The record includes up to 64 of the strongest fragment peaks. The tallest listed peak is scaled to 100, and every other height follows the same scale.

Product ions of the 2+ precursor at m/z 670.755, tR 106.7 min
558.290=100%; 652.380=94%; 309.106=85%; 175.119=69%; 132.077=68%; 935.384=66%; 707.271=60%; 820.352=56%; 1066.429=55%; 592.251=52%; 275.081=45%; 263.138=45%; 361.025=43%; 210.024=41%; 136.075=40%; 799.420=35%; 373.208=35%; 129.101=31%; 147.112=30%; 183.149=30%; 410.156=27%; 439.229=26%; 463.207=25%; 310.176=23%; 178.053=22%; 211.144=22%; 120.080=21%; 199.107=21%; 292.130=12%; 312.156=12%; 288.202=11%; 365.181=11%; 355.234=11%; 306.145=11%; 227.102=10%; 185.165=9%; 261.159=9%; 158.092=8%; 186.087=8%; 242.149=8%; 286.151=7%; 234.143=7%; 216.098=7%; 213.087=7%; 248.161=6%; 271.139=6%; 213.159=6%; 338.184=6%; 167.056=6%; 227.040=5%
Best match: NC[+57.0215]MDIDEC[+57.0215]QR
Conf.: 99%
PTMs: carbamidomethylation on C2 and carbamidomethylation on C8
Calculated mass: 1339.4955 Da
Intensity explained: 31%
Source protein: Fibrillin-1 (FBN1, P35555)
Stretches of unproven order: N1-C2, C8-Q9
Assigned peaks:
y1 175.119
y7 935.384
y5 707.271
y6 820.352
y8 1066.429
y4 592.251
b2 275.081
y3 463.207
y1-NH3 158.092
y2-NH3 286.151

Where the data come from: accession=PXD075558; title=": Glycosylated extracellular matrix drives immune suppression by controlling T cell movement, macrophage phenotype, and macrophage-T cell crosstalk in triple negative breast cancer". Sample species: Homo sapiens. Digestion: trypsin. Data acquired on Q Exactive.